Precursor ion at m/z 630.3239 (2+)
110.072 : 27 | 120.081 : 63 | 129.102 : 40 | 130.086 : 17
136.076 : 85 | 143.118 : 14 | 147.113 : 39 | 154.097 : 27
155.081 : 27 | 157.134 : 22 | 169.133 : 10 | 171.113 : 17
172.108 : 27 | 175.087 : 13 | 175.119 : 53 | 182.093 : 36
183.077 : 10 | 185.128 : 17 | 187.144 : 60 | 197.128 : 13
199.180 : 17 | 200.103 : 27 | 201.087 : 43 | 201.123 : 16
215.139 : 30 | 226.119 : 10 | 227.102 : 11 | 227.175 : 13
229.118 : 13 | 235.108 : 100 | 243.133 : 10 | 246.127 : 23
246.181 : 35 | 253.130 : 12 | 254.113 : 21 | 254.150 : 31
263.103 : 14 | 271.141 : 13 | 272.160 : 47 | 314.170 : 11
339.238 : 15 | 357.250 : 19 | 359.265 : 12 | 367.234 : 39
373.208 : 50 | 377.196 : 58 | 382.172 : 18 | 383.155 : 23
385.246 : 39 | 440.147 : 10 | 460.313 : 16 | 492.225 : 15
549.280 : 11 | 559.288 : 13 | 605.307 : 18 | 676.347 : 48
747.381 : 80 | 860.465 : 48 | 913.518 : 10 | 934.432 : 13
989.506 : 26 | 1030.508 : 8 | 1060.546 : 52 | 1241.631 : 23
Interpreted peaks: y1 +R (175.12), y3 +AM (377.20), y4 +D (492.23), y5 +L (605.31), y6 +A (676.35), y7 +A (747.38), y8 +L (860.47), y9 +E (989.51), y10 +A (1060.55), b2 +QA (200.10), b3 +A (271.14), b2-H2O (182.09), b2-NH3 (183.08), b3-H2O (253.13), b3-NH3 (254.11), b4-H2O (382.17), b4-NH3 (383.16), a2 (172.11), internal AEL (314.17)
Best hit: QAAELAALDAMR
P(correct): 0.99
PTMs: none
Elemental formula: C52H90N16O18S
Share of listed intensity explained: 34%
Bond coverage: 9 of 11
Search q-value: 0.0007
Measured neutral mass: 1258.633 Da
Residues whose order the peaks leave open: Q1-A2, A10-M11

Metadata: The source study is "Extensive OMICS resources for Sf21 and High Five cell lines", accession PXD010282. Species listed for the study: Spodoptera frugiperda and Trichoplusia ni. Recorded for this sample: strain: Sf21; material: cells; extract: tryptic peptides, high pH reversed-phase prefractionated; method: MaxQuant Andromeda peak list, HCD FTMS. Proteolytic enzyme: trypsin. Fragment peaks have been charge-reduced to 1+ wherever their charge could be determined.